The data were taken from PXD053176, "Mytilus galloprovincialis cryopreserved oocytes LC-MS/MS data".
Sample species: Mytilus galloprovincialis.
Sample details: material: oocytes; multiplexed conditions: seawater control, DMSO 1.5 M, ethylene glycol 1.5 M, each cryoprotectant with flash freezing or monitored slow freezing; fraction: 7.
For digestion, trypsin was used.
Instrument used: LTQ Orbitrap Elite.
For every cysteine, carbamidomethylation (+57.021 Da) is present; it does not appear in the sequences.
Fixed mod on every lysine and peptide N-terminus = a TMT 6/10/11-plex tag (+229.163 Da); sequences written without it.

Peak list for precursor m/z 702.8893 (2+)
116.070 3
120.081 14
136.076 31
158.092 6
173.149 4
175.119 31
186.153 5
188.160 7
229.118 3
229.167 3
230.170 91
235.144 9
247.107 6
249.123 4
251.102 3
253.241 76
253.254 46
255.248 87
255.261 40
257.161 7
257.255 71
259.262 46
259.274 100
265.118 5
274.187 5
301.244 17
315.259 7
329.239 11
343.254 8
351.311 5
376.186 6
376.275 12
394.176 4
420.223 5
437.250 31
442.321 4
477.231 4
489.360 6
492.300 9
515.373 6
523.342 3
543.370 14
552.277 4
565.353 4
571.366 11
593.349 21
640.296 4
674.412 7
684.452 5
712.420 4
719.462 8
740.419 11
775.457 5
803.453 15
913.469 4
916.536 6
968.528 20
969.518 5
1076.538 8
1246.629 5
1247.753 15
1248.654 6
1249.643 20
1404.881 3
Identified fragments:
| m/z | ion |
|---|---|
| 120.081 | imm. F |
| 136.076 | imm. Y |
| 158.092 | y1-NH3 |
| 175.119 | y1 |
| 230.170 | whole tag |
| 257.161 | y2-NH3 |
| 274.187 | y2 |
| 301.244 | a1 |
| 329.239 | b1 |
| 376.186 | internal FLD |
| 420.223 | y3-NH3 |
| 437.250 | y3 |
| 477.231 | internal TFLD |
| 492.300 | b2 |
| 552.277 | y4 |
| 565.353 | a3 |
| 593.349 | b3 |
| 712.420 | a4 |
| 740.419 | b4 |
| 913.469 | y7 |
| 968.528 | b6 |
| 1076.538 | y8 |
Rank 1: VYTFLDYVR
Assignment confidence: 99%
Mods: only the fixed ones
Precursor error: -0.8 ppm
Bonds covered: 8 of 8
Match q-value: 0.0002
Protein match: C2 domain-containing protein (MGAL_10B045130, A0A8B6EBS6)
Protein positions: 290-298
Observed mass: 1403.764 Da